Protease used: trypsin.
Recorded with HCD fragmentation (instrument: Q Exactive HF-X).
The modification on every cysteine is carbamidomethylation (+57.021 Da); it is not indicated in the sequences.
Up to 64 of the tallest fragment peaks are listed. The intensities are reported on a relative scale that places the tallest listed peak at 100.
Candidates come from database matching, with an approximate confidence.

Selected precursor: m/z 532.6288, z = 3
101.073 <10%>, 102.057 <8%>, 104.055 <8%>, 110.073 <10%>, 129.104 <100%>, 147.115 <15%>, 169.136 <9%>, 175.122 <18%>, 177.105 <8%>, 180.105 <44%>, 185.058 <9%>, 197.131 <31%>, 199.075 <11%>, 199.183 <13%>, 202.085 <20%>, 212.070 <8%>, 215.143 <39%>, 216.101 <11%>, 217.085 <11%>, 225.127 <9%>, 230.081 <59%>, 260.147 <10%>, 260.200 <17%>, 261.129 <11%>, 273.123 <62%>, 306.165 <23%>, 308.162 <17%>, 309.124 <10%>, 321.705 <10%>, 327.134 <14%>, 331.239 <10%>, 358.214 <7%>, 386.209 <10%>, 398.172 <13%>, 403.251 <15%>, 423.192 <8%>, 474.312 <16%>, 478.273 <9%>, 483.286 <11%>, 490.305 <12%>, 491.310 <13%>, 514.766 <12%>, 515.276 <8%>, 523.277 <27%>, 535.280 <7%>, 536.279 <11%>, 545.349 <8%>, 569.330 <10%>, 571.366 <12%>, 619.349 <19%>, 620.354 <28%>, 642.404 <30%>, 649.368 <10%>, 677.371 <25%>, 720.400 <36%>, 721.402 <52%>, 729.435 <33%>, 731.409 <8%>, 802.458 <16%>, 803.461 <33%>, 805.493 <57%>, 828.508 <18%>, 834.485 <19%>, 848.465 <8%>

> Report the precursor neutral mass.
The expression (m/z − 1.00728) × 3 evaluates to 1594.865 Da.

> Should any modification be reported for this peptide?
Nope.

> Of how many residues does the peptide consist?
It has 15 residues.

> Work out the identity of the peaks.
y1	175.122
y4	474.312
y5	545.349
y6	642.404
y6++	321.705
y7	729.435
y8	828.508
y9++	483.286
y11++	569.330
y13++	677.371
b2-H2O	225.127
a1	102.057
a2	215.143
immonium H	110.073

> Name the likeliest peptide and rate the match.
ELSEATHVSPASIVR
Estimated probability: 0.99
Could also be: n/a

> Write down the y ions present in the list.
y1, y4, y5, y6, y7, y8, y9, y11 and y13.

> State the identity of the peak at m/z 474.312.
The annotation at m/z 474.312 is y4, which stands for the last 4 residues (SIVR), charge 1+.

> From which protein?
Putative HTH-type transcriptional regulator (BTBSAS_160007, A0A2X0Q182, Brochothrix thermosphacta), residues 36 to 50 (not unique: other genes encoding it, 1).